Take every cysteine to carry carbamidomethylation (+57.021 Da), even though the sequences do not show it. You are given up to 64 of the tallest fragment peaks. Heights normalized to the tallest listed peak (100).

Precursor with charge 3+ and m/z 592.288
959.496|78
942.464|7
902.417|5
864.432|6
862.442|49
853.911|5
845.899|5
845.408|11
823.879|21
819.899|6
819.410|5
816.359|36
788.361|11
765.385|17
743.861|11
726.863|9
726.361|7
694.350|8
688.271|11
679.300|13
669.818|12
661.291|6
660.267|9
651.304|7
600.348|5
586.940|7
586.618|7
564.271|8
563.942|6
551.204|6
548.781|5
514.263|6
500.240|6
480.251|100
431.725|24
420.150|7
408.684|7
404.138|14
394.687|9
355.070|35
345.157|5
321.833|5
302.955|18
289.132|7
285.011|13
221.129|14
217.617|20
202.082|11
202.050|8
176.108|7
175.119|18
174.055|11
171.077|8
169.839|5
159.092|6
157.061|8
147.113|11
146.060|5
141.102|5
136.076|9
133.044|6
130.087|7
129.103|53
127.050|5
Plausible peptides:
  KCGWFHPPANEIYR - very high
Molecular formula: C82H115N23O20S
Explained intensity: 56%
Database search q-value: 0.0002
Observed mass: 1773.842 Da
Peaks accounted for:
  133.044 imm C(cam)
  136.076 imm Y
  159.092 imm W
  175.119 y1
  289.132 b2
  404.138 int. CGW
  408.684 b6²⁺
  431.725 y7²⁺
  480.251 y8²⁺
  548.781 y9²⁺
  551.204 int. CGWF
  586.618 precursor-NH3³⁺
  651.304 a5
  661.291 b5-H2O
  679.300 b5
  694.350 y5
  743.861 y12²⁺
  765.385 y6
  788.361 a6
  816.359 b6
  823.879 y13²⁺
  845.408 y7-NH3
  862.442 y7
  942.464 y8-NH3
  959.496 y8

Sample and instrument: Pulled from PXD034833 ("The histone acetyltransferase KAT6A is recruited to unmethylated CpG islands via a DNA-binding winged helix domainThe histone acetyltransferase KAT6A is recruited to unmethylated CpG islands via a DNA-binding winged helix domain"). The sample was taken from Homo sapiens. The sample: strain: HEK293; material: cells; extract: FLAG immunoprecipitation. The peptides result from digestion with trypsin. MS instrument: Q Exactive HF | fragmentation: HCD.